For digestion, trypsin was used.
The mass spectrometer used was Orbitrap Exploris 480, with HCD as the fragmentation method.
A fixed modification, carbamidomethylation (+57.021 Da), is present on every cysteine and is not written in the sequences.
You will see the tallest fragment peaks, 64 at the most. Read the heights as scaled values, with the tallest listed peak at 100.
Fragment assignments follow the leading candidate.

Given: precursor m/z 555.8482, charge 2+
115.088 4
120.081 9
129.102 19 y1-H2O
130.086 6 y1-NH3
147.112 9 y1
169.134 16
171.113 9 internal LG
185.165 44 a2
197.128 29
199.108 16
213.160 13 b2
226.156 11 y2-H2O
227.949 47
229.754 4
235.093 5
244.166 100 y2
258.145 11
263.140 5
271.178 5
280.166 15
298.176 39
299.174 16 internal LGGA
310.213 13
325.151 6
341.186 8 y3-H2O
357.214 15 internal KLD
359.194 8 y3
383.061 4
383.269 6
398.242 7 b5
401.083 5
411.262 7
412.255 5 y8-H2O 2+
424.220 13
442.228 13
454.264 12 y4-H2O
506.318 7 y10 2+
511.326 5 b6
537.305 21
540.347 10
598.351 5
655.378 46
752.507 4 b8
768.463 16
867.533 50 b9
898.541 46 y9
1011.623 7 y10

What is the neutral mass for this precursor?
Applying (m/z − 1.00728) × 2 yields 1109.682 Da.

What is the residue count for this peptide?
11 residues long.

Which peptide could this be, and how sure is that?
VLGGALKLDPK
Chance of being right: 0.99

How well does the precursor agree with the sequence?
Calculation gives m/z 555.8477, hence an error of +0.9 ppm.

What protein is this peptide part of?
Ethylmalonyl-CoA decarboxylase (GW7_05231, G5C4S3, Heterocephalus glaber), residues 210 to 220; number of other genes with the same peptide: 1.

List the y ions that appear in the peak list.
y1, y2, y3, y9 and y10.